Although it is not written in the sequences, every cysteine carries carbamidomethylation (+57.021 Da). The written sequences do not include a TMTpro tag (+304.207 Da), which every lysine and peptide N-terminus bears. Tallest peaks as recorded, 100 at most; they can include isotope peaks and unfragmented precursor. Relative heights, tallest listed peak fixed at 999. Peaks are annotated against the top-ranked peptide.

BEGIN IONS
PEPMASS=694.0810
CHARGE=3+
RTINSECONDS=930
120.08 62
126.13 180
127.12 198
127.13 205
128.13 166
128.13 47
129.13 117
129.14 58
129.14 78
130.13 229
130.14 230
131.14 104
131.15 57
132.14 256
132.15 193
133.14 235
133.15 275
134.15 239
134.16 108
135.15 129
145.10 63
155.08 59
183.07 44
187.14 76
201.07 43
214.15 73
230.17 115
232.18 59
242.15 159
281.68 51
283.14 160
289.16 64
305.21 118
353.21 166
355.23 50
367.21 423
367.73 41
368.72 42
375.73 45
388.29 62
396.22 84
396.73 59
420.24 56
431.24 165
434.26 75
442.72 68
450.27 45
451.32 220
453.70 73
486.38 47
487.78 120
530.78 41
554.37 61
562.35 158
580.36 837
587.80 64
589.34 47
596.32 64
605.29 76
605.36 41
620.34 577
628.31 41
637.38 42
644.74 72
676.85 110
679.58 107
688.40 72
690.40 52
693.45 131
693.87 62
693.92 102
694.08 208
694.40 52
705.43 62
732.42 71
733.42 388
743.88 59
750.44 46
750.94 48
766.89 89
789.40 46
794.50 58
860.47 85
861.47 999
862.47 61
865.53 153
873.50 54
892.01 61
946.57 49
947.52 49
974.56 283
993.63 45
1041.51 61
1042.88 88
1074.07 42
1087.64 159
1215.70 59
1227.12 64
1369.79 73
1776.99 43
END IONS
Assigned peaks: 126.13: reporter ion; 127.12: reporter ion; 127.13: reporter ion; 128.13: reporter ion; 128.13: reporter ion; 129.13: reporter ion; 129.14: reporter ion; 129.14: reporter ion; 130.13: reporter ion; 130.14: reporter ion; 131.14: reporter ion; 131.15: reporter ion; 132.14: reporter ion; 132.15: reporter ion; 133.14: reporter ion; 133.15: reporter ion; 134.15: reporter ion; 134.16: reporter ion; 135.15: reporter ion; 214.15: internal IQ-CO; 242.15: internal IQ; 281.68: y2-H2O^2+; 305.21: cleaved tag; 355.23: internal IQI; 434.26: b1; 451.32: y1; 562.35: y2-H2O; 580.36: y2; 620.34: b2; 688.40: precursor-NH3^3+; 705.43: a3; 733.42: b3; 794.50: y4; 861.47: b4; 862.47: b4 13C; 865.53: y5; 946.57: a5; 974.56: b5; 1087.64: b6; 1215.70: b7; 1369.79: b9-H2O
ID: EWIQIIQATIEK
Chance of being right: 99%
Runners-up: nothing close
Calculated monoisotopic mass: 2079.2225 Da | Precursor mass error: -0.6 ppm | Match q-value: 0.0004 | Protein match: FYVE, RhoGEF and PH domain-containing protein 3 (FGD3, Q5JSP0) | Residues: 459-470 | Species: Homo sapiens | Order not fixed by the main ion series: T9-I10

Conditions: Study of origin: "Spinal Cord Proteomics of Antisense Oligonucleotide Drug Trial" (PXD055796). Sample organism: Homo sapiens. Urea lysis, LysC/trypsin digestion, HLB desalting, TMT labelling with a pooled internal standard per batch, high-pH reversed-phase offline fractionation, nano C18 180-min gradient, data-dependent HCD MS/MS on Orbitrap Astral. The sample: run type: fraction series; material: spinal cord tissue; extract: high-pH reversed-phase peptide fraction; fraction: 28. Proteolysis: trypsin. The fragmentation method was HCD, and the measurements were made on Orbitrap Astral.